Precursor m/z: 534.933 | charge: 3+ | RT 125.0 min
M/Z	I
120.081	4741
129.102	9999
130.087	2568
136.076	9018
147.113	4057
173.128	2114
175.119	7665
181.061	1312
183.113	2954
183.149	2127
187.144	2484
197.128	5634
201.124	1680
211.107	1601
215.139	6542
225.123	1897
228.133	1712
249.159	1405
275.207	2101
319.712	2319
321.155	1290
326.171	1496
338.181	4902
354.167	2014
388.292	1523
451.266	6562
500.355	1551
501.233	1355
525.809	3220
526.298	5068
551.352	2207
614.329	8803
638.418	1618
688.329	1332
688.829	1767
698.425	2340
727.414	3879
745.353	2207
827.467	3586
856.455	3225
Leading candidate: LNM(ox)EDKELYLYR
Probability correct: 0.99
Lower-ranked matches: nothing close
Formula: C71H111N17O23S; Calculated monoisotopic mass: 1601.7759 Da; Matched intensity: 40%; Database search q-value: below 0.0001; Protein match: 10 kDa heat shock protein, mitochondrial (TRIADDRAFT_37293, B3RR12); Location: 79-90; Observed mass: 1601.777 Da
Fragment annotation:
175.119	y1
338.181	y2
451.266	y3
614.329	y4
727.414	y5
856.455	y6
688.329	y10 2+
745.353	y11 2+
228.133	b2
321.155	y2-NH3
211.107	b2-NH3
136.076	Y immonium
688.829	y10 2+ 13C
Probably mixed in: ELEFYLKK [z=2] - y1 147.113, y2 275.207, y3 388.292, y4 551.352, y5 698.425, y6 827.467

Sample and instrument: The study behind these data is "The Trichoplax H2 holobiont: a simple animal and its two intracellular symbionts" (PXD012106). Species: Trichoplax sp. H2. Peptides were produced with trypsin as the protease. The measurements used Q Exactive as the mass spectrometer and HCD for fragmentation.